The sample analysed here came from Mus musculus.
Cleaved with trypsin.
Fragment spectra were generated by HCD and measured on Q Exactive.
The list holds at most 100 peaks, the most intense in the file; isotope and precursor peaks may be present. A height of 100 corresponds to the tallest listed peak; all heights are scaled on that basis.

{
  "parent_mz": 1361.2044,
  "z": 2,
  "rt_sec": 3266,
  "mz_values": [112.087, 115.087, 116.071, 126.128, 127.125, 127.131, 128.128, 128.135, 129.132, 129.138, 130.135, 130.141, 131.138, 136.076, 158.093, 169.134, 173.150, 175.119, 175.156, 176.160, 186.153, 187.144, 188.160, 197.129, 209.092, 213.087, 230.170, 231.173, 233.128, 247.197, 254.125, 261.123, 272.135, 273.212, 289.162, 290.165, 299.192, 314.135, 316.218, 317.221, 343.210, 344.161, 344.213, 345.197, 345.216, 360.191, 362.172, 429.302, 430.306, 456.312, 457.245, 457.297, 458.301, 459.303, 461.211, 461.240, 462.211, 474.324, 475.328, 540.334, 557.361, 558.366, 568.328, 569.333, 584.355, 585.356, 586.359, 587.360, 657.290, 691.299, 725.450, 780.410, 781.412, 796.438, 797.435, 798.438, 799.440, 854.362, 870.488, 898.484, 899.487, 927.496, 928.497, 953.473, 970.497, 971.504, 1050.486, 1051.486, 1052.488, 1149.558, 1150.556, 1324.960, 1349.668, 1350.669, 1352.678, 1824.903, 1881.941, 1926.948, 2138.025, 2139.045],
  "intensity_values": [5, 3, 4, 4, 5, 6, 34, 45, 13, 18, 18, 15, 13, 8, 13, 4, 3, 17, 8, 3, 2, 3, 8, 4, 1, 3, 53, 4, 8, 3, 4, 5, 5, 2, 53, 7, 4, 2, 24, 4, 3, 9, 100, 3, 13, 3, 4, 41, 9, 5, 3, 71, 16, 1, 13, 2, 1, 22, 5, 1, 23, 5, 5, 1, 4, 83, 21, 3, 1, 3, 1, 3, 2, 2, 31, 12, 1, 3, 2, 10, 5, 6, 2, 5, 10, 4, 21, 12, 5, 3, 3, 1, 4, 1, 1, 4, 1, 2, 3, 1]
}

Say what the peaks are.
m/z 175.119: y1 +R
m/z 289.162: y3 +GG
m/z 461.211: y5 +GD
m/z 691.299: y7 +TE
m/z 854.362: y8 +Y
m/z 1050.486: y10 +PV
m/z 1149.558: y11 +V
m/z 1349.668: y13 +TV
m/z 344.213: b1 +[+229.1629]-N
m/z 457.297: b2 +L
m/z 585.356: b3 +Q
m/z 797.435: b5 +PD
m/z 898.484: b6 +T
m/z 158.093: y1-NH3
m/z 272.135: y3-NH3
m/z 568.328: b3-NH3
m/z 780.410: b5-NH3
m/z 316.218: a1
m/z 429.302: a2
m/z 557.361: a3
m/z 870.488: a6
m/z 1352.678: prec-NH3++
m/z 169.134: VP-CO internal
m/z 197.129: VP internal
m/z 213.087: PD internal
m/z 233.128: PY-CO internal
m/z 261.123: PY internal
m/z 314.135: PDT internal
m/z 344.161: TPY-H2O internal
m/z 360.191: PVY internal
m/z 362.172: TPY internal
m/z 461.240: PVYT internal
m/z 112.087: imm R-NH3
m/z 136.076: imm Y
m/z 230.170: cleaved tag
m/z 126.128: tag reporter
m/z 127.125: tag reporter
m/z 127.131: tag reporter
m/z 128.128: tag reporter
m/z 128.135: tag reporter
m/z 129.132: tag reporter
m/z 129.138: tag reporter
m/z 130.135: tag reporter
m/z 130.141: tag reporter
m/z 131.138: tag reporter
m/z 231.173: cleaved tag 13C
m/z 290.165: y3 13C
m/z 317.221: a1 13C
m/z 345.216: b1 13C
m/z 430.306: a2 13C
m/z 458.301: b2 13C
m/z 459.303: b2 13C2
m/z 462.211: y5 13C
m/z 558.366: a3 13C
m/z 569.333: b3-NH3 13C
m/z 586.359: b3 13C
m/z 587.360: b3 13C2
m/z 781.412: b5-NH3 13C
m/z 798.438: b5 13C
m/z 799.440: b5 13C2
m/z 899.487: b6 13C
m/z 1051.486: y10 13C
m/z 1052.488: y10 13C2
m/z 1150.556: y11 13C
m/z 1350.669: y13 13C

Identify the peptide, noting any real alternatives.
[+229.1629]-NLQPDTPYTITVVPVYTEGDGGR
Confidence in the match: secure, 99%
Alternative assignments: none

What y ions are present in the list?
y1, y3, y5, y7, y8, y10, y11 and y13.

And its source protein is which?
Collagen alpha-1(XII) chain (Col12a1, Q60847), residues 1904 to 1926.